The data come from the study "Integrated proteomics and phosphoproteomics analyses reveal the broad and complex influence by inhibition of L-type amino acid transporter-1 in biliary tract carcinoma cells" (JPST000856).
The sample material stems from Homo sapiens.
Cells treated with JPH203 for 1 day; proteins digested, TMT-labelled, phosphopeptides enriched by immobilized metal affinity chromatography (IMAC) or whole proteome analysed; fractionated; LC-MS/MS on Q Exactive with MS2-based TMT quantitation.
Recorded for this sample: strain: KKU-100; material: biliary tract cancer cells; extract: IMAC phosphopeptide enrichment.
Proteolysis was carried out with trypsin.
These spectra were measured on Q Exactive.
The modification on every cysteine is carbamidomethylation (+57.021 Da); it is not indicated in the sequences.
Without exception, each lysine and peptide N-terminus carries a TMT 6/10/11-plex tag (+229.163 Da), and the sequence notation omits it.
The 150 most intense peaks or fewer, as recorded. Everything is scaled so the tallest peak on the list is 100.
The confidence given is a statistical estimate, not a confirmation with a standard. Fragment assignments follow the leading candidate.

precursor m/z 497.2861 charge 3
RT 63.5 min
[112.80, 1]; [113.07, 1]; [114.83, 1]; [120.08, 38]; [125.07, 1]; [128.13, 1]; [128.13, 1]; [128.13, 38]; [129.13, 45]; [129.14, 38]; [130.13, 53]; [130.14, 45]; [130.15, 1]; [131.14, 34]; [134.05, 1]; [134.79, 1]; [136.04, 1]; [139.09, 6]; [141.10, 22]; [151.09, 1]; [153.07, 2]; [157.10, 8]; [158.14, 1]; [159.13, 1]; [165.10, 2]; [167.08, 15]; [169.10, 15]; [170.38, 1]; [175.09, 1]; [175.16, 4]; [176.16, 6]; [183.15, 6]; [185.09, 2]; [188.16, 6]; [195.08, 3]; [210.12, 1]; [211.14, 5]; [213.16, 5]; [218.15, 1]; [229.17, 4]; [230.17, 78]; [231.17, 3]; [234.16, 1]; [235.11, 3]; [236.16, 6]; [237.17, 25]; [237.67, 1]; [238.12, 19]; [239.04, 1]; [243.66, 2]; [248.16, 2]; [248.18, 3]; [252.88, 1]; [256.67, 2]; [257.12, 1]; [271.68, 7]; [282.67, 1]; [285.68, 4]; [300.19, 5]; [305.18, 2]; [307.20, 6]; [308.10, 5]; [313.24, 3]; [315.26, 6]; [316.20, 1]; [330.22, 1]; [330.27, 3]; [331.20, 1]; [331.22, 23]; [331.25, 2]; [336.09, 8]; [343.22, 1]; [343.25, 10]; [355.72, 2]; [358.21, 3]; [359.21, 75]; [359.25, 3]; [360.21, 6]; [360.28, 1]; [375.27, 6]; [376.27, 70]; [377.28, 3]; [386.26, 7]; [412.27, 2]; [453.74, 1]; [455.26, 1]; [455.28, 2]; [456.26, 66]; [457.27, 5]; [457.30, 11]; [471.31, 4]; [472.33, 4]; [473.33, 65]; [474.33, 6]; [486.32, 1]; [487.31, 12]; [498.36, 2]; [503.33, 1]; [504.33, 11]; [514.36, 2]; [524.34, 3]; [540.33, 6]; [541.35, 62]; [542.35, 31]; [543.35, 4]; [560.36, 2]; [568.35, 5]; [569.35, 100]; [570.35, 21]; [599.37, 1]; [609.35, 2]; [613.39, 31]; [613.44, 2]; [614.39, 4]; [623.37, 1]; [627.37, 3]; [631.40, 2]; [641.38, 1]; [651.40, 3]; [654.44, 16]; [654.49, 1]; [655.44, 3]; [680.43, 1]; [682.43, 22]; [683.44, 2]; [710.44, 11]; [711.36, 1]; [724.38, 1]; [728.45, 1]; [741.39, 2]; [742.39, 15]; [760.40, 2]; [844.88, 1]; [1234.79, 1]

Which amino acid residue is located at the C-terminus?
Lysine (K).

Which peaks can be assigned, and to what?
m/z 376.27: y1
m/z 473.33: y2
m/z 237.17: y2(2+)
m/z 711.36: y4
m/z 359.21: b1
m/z 456.26: b2
m/z 569.35: b3
m/z 682.43: b4
m/z 359.25: y1-NH3
m/z 542.35: y3-H3PO4
m/z 271.68: y3-H3PO4(2+)
m/z 613.39: y4-H3PO4
m/z 307.20: y4-H3PO4(2+)
m/z 710.44: y5-H3PO4
m/z 355.72: y5-H3PO4(2+)
m/z 331.22: a1
m/z 541.35: a3
m/z 654.44: a4
m/z 141.10: internal PA-CO
m/z 169.10: internal PA
m/z 183.15: internal PL-CO
m/z 211.14: internal PL
m/z 239.04: internal AS[Phospho]
m/z 336.09: internal PAS[Phospho]
m/z 230.17: tag ion
m/z 128.13: reporter
m/z 128.13: reporter
m/z 128.13: reporter
m/z 129.13: reporter
m/z 129.14: reporter
m/z 130.13: reporter
m/z 130.14: reporter
m/z 130.15: reporter
m/z 131.14: reporter
m/z 231.17: tag ion 13C
m/z 237.67: y2(2+) 13C
m/z 360.21: b1 13C
m/z 377.28: y1 13C
m/z 457.27: b2 13C
m/z 474.33: y2 13C
m/z 543.35: y3-H3PO4 13C
m/z 570.35: b3 13C
m/z 614.39: y4-H3PO4 13C
m/z 655.44: a4 13C
m/z 683.44: b4 13C

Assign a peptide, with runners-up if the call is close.
1. EPLIPAS[Phospho]PK [99%]

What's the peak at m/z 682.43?
m/z 682.43 = b4; the first 4 residues (EPLI), charge 1+.